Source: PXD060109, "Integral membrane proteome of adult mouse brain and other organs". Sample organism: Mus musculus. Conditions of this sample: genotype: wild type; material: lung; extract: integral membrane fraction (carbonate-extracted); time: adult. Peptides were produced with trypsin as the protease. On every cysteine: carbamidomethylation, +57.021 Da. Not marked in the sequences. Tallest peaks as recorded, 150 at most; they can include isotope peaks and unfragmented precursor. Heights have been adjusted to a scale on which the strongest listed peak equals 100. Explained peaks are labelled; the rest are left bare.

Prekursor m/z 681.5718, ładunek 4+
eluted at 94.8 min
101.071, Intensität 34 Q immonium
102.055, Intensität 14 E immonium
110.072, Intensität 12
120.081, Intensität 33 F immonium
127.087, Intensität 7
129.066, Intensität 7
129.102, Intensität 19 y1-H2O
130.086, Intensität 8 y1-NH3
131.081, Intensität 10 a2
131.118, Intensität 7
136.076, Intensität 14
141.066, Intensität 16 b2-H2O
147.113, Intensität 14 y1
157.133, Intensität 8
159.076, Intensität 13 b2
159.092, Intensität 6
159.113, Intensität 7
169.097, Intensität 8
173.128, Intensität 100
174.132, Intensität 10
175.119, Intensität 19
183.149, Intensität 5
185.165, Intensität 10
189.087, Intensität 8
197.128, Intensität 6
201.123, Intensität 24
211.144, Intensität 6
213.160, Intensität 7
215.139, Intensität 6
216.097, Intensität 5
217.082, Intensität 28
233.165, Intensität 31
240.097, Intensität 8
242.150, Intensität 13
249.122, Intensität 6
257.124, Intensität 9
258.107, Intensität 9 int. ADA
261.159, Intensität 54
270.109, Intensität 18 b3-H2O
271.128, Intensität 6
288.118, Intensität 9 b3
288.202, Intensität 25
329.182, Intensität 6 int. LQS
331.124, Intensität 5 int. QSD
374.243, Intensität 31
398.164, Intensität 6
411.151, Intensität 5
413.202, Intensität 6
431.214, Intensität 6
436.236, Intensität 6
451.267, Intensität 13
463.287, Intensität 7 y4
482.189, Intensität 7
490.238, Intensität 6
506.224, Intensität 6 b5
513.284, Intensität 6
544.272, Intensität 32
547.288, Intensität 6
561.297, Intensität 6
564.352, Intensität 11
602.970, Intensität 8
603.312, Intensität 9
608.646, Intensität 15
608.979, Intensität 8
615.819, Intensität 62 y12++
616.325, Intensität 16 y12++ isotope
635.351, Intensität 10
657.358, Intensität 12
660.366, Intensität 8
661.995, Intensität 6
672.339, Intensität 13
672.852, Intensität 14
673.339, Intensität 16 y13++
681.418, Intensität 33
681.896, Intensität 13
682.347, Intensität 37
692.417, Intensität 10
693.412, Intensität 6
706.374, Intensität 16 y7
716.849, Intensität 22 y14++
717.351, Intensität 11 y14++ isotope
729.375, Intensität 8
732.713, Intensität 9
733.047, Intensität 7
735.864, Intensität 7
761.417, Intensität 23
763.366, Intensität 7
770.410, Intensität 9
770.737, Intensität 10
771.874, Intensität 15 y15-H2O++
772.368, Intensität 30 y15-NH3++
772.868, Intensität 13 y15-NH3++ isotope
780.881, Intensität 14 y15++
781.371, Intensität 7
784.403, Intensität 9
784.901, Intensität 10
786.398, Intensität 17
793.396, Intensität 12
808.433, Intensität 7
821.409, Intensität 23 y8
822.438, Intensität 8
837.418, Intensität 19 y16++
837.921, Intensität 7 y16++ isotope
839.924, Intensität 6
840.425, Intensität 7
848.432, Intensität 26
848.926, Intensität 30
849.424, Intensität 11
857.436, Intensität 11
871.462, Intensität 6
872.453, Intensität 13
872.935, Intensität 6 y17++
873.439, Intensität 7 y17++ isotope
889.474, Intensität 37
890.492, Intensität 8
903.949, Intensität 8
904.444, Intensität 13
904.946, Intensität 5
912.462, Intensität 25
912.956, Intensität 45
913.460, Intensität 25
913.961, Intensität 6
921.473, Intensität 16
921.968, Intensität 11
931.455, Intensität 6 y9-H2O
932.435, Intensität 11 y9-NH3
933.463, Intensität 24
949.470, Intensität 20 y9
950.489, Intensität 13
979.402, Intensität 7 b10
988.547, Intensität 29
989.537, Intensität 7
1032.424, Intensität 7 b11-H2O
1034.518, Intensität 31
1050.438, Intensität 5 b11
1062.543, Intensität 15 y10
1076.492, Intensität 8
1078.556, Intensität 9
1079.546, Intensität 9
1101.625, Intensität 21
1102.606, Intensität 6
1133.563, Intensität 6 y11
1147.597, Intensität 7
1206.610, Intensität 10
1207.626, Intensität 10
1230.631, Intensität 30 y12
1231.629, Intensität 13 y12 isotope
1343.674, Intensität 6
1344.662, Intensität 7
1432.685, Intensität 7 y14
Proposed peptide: GTEFAESADAALQSDPALQDAGDTSKK - 99%
Calculated mass: 2722.2570 Da; Precursor error: +0.4 ppm; Share of listed intensity explained: 30%; Bonds covered: 16 of 26; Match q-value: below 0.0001; Neutral mass: 2722.258 Da; Order taken from the database: G1-T2, F4-A5, E6-A10, A21-D23, T24-K26